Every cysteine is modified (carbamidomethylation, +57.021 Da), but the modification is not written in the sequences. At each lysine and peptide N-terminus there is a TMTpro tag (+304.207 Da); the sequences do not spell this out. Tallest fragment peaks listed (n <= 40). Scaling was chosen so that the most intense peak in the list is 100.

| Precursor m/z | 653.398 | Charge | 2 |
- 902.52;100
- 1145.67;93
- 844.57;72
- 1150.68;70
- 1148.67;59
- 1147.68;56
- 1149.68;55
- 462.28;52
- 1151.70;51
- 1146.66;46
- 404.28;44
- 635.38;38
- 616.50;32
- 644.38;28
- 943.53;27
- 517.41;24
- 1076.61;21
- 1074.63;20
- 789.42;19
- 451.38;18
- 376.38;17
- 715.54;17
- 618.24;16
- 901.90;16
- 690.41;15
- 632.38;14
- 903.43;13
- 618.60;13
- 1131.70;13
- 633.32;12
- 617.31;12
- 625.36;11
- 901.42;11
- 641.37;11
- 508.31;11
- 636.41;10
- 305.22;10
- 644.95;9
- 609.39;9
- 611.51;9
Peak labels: 462.28 -> y4; 690.41 -> y6 +VE; 789.42 -> y7 +V; 902.52 -> y8 +L; 404.28 -> b1 +V; 517.41 -> b2 +L; 616.50 -> b3 +V; 715.54 -> b4 +V; 844.57 -> b5 +E; 943.53 -> b6 +V; 1074.63 -> b7 +M; 1131.70 -> b8 +G; 376.38 -> a1; 644.38 -> precursor-H2O(2+); 617.31 -> b3 M+1; 903.43 -> y8 M+1
Assignment: VLVVEVMGR
Certainty: 0.99
PTMs: only the fixed ones
Calculated monoisotopic mass: 1304.7811 Da
Cleavages seen: 8 of 8
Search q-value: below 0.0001
Species: Streptomyces formicae
Neutral mass: 1304.781 Da
Order not fixed by the main ion series: none

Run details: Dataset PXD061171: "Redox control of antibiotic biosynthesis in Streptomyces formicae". The sample was obtained from Streptomyces formicae. Sample conditions: material: whole-cell biomass; medium: SFM agar; time: 5 days growth. Enzyme: trypsin. Peptides were fragmented with CID and the spectra were recorded on Orbitrap Eclipse. Fragment m/z values are accurate only to about 0.5.